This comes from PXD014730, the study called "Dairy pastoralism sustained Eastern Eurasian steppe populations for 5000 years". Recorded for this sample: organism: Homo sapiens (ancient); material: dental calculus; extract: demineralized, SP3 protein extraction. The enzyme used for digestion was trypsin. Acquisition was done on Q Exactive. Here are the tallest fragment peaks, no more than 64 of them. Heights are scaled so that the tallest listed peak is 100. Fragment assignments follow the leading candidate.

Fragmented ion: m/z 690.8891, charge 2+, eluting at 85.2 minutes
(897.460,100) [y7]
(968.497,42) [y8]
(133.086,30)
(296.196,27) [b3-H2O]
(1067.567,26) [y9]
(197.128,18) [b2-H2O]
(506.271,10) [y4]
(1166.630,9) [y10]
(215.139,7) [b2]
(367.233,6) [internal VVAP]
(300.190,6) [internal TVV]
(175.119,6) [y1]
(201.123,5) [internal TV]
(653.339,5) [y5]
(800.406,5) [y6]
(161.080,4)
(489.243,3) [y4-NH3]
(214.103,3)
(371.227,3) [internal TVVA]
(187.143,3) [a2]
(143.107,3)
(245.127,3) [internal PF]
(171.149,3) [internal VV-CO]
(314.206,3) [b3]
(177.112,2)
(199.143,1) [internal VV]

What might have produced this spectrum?
ITVVAPFFPYAR
Assignment confidence: 0.99

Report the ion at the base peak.
mz=897.460; ion=y7; description=the last 7 residues (PFFPYAR), charge 1+

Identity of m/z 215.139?
m/z 215.139: b2, the first 2 residues (IT), charge 1+.

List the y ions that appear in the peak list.
y1, y4, y5, y6, y7, y8, y9 and y10.

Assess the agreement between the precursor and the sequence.
The calculated m/z comes out at 690.8874, for an error of +2.5 ppm.